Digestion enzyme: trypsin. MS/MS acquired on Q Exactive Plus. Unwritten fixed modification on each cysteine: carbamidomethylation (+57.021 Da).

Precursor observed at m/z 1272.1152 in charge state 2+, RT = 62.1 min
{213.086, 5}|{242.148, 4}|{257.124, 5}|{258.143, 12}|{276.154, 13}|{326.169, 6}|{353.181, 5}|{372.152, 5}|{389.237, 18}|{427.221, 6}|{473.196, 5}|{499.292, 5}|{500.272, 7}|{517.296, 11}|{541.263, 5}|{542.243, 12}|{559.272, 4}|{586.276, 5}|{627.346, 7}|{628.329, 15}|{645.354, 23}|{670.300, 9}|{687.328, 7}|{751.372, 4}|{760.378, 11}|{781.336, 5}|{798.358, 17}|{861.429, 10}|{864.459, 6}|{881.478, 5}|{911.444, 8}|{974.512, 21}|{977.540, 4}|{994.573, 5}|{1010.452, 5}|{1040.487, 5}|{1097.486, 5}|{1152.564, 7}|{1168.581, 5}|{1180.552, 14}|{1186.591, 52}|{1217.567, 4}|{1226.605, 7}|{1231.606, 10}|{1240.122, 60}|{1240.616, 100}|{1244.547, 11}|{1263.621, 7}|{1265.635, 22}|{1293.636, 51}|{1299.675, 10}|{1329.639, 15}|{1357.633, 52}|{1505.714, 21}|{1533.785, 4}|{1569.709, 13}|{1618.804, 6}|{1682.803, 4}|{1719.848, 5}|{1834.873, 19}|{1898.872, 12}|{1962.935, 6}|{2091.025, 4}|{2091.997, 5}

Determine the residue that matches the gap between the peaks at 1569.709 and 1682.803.
A residue mass of 113.084, that of leucine or isoleucine (L/I), matches the observed gap of 113.094.

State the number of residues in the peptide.
Peptide length = 21 residues.

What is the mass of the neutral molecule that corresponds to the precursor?
2542.216 Da; that is (m/z − 1.00728) times 2.

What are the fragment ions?
parent-CH4SO^2+ isotope at 1240.616, parent-CH4SO^2+ at 1240.122, b11 at 1357.633, y10 at 1186.591, b11-CH4SO at 1293.636, y5 at 645.354, b13-CH4SO at 1505.714, y8 at 974.512, b16-CH4SO at 1834.873, y3 at 389.237, a11 at 1329.639, b10-CH4SO at 1180.552, b13 at 1569.709, y2 at 276.154, y2-H2O at 258.143, b16 at 1898.872, int PDLTD at 542.243, b10 at 1244.547, y6 at 760.378, y4 at 517.296, y7 at 861.429, y11 at 1299.675, int PDLTDQ at 670.300, y5-H2O at 627.346, b14-CH4SO at 1618.804, int LPD at 326.169, b17-CH4SO at 1962.935, int PD at 213.086, int DQQ at 372.152, int TDQQ at 473.196, b9 at 1097.486, b15-CH4SO at 1719.848, y10-H2O at 1168.581, int QQ at 257.124, b8 at 1010.452, b14 at 1682.803, y13 at 1533.785, int QI at 242.148

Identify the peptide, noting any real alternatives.
1. M[Oxidation]RLTQGCFSFLPDLTDQQIEK | very strong, 99%

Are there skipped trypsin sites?
1, after R2.

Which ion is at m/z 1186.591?
The peak at m/z 1186.591 is the ion y10, which here means the last 10 residues (PDLTDQQIEK), charge 1+.